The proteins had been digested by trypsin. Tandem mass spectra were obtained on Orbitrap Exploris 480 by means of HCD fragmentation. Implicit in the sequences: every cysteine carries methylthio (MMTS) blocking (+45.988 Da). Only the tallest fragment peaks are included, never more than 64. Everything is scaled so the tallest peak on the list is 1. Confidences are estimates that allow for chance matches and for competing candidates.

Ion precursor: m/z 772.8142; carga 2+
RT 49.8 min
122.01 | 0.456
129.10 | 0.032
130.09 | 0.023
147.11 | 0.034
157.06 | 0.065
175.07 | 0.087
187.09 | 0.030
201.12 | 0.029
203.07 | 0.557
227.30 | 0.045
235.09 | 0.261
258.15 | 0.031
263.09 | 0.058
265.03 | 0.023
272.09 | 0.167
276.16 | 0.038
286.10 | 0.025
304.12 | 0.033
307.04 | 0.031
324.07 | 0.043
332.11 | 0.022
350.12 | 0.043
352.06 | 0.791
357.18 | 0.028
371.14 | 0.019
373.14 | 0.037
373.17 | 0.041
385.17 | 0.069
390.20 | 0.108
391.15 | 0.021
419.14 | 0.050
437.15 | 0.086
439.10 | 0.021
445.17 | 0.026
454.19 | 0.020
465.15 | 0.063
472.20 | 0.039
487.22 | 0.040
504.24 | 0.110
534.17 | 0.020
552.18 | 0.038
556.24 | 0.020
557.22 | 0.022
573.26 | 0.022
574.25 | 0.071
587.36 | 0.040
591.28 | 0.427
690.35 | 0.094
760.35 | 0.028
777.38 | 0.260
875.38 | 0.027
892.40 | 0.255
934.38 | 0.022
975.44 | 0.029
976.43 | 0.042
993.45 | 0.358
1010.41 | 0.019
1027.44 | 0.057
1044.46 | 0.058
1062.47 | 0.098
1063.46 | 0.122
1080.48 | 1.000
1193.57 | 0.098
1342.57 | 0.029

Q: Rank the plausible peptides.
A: SDCISTDSVSNNEK
Est. probability: 99%

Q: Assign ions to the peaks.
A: 147.11 = y1, 276.16 = y2, 390.20 = y3, 504.24 = y4, 591.28 = y5, 690.35 = y6, 777.38 = y7, 892.40 = y8, 993.45 = y9, 1080.48 = y10, 1193.57 = y11, 1342.57 = y12, 203.07 = b2, 352.06 = b3, 465.15 = b4, 552.18 = b5, 129.10 = y1-H2O, 130.09 = y1-NH3, 258.15 = y2-H2O, 373.17 = y3-NH3, 487.22 = y4-NH3, 573.26 = y5-H2O, 574.25 = y5-NH3, 760.35 = y7-NH3, 875.38 = y8-NH3, 975.44 = y9-H2O, 976.43 = y9-NH3, 1062.47 = y10-H2O, 1063.46 = y10-NH3, 534.17 = b5-H2O, 175.07 = a2, 324.07 = a3, 437.15 = a4, 201.12 = int IS, 235.09 = int CI-CO, 263.09 = int CI, 265.03 = int DC, 286.10 = int STD-H2O, 304.12 = int STD, 332.11 = int CIS-H2O, 350.12 = int CIS, 391.15 = int STDS, 445.17 = int SNNE

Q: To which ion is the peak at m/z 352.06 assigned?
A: m/z 352.06 = b3; the first 3 residues (SDC), charge 1+.

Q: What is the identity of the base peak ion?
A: The signal at m/z 1080.48 corresponds to y10, namely the last 10 residues (STDSVSNNEK), charge 1+.

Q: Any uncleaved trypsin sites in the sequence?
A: No, none.